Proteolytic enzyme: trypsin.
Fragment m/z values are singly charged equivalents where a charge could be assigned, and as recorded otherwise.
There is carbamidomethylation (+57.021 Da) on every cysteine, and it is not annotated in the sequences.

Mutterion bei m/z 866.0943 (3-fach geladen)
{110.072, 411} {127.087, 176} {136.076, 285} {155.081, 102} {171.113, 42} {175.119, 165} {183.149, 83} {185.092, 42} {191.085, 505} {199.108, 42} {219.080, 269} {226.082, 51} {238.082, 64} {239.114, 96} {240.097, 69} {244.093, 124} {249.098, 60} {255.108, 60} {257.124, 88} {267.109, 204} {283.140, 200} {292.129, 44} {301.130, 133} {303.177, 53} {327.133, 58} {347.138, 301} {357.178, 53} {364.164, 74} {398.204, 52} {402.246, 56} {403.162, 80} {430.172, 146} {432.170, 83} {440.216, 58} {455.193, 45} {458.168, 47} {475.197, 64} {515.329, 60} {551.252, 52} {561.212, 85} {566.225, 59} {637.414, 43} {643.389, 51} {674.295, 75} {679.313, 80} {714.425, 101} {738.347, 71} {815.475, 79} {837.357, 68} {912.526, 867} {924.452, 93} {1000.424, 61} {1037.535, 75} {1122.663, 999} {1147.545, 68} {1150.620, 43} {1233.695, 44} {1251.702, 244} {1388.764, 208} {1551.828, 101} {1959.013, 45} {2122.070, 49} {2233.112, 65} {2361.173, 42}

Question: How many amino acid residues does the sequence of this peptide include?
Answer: It has 21 residues.

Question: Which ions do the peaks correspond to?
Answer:
ion	m/z
y1 +R	175.12
y2 +Q	303.18
y3 +V	402.25
y4 +L	515.33
y5 +Q	643.39
y6 +A	714.43
y7 +T	815.48
y8 +P	912.53
y10 +PI	1122.66
y11 +E	1251.70
y12 +H	1388.76
y13 +Y	1551.83
y16 +YLM	1959.01
y17 +Y	2122.07
b2 +M[+15.9949]A	219.08
b3 +Q	347.14
b4 +Q	475.20
b19^2	1147.55
y11-18	1233.70
y18-17	2233.11
y19-17	2361.17
b2-64	155.08
b3-64	283.14
b4-17	458.17
a2	191.09
int. PT-28	171.11
int. PT	199.11
int. HE-28	239.11
int. HE-18	249.10
int. QQ	257.12
int. HE	267.11
int. QY	292.13
int. YH	301.13
int. YY	327.13
int. HEP	364.16
int. PTAQ	398.20
int. YHE	430.17
int. MYH	432.17
int. YYL	440.22
int. QYY	455.19
int. MYHE	561.21
immonium H	110.07
immonium Y	136.08

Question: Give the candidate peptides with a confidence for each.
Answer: M[+15.9949]AQQYYLMYHEPIPTAQLVQR
Confidence in the match: almost certain, 99%